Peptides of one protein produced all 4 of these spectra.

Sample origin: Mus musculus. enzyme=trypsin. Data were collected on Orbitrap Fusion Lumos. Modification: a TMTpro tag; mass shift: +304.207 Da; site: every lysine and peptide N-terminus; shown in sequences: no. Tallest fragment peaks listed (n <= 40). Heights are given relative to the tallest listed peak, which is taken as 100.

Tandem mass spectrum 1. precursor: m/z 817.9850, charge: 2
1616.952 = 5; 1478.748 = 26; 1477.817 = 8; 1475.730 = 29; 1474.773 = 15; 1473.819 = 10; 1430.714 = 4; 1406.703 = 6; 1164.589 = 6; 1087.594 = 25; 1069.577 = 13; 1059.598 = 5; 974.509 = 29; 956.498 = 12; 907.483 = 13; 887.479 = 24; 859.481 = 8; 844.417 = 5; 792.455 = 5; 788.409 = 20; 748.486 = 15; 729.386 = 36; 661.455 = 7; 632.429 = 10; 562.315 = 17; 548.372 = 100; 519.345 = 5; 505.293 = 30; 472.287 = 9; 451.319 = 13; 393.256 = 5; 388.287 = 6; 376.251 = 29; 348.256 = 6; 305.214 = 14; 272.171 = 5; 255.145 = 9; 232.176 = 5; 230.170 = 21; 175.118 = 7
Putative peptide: AEGPEVSLPK (99%)
Identified fragments:
ion	m/z
intact tag	305.214
a1	348.256
b1	376.251
y1	451.319
b2	505.293
y2	548.372
b3	562.315
y3	661.455
y4	748.486
b5	788.409
a6	859.481
b6	887.479
b7-H2O	956.498
b7	974.509
a8	1059.598
b8-H2O	1069.577
b8	1087.594

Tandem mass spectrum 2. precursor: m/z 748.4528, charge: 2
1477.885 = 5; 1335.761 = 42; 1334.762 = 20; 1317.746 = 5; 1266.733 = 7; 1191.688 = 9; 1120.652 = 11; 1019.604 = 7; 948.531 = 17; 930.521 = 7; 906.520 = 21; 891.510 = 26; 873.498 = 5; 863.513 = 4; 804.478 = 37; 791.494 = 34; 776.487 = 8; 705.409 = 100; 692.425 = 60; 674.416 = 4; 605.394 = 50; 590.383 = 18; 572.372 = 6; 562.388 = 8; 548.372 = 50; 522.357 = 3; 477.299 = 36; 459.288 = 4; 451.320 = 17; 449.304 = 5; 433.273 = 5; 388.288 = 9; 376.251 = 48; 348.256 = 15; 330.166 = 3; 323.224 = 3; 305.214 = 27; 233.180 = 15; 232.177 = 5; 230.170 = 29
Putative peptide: ATIDVSGPK (99%)
Identified fragments:
ion	m/z
intact tag	305.214
internal TID	330.166
a1	348.256
b1	376.251
a2	449.304
y1	451.320
b2-H2O	459.288
b2	477.299
y2	548.372
a3	562.388
b3-H2O	572.372
b3	590.383
y3	605.394
y4-H2O	674.416
y4	692.425
b4	705.409
a5	776.487
y5	791.494
b5	804.478
a6	863.513
b6-H2O	873.498
b6	891.510
y6	906.520
b7-H2O	930.521
b7	948.531
y7	1019.604
y8	1120.652

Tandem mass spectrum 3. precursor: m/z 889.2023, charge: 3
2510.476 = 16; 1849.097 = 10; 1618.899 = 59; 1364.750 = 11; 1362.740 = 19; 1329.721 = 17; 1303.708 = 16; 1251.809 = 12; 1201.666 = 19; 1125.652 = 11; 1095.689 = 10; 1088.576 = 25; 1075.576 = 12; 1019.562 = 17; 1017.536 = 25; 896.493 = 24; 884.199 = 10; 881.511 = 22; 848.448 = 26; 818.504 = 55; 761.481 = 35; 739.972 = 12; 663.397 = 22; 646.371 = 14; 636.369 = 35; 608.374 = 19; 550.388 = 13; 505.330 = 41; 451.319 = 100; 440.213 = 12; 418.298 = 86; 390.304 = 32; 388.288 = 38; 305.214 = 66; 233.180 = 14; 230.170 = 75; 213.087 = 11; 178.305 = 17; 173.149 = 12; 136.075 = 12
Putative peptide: ISMPDLNLNLKGPNVK (99%)
Identified fragments:
ion	m/z
internal PD	213.087
intact tag	305.214
a1	390.304
b1	418.298
internal PDLN	440.213
y1	451.319
b2	505.330
y2	550.388
a3	608.374
b3	636.369
y4	761.481
y5	818.504
b5	848.448
b7	1075.576

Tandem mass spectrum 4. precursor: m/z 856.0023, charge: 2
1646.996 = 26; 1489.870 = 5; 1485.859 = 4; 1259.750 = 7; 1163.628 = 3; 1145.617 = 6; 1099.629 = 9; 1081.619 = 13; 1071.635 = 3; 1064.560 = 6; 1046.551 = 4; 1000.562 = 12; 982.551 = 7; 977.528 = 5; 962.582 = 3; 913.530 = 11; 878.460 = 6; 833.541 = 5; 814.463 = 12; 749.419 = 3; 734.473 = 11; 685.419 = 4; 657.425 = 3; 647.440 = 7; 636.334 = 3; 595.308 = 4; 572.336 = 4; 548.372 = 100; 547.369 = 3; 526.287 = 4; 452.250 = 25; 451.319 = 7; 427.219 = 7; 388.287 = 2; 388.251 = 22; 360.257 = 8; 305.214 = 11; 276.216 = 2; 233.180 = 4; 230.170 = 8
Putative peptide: M[Oxidation]PSLEVSVPK (99%)
Identified fragments:
ion	m/z
intact tag	305.214
internal PSLE	427.219
y1	451.319
b1	452.250
internal PSLEV	526.287
y2	548.372
b3-CH4SO	572.336
b3	636.334
y3	647.440
b4-CH4SO	685.419
y4	734.473
b4	749.419
b5-CH4SO	814.463
y5	833.541
b5	878.460
b6-CH4SO	913.530
y6	962.582
b6	977.528
b7-CH4SO	1000.562
b7-H2O	1046.551
b7	1064.560
b8-CH4SO	1099.629
b8-H2O	1145.617
b8	1163.628
y9	1259.750

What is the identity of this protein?
AHNAK nucleoprotein (Ahnak, E9Q616).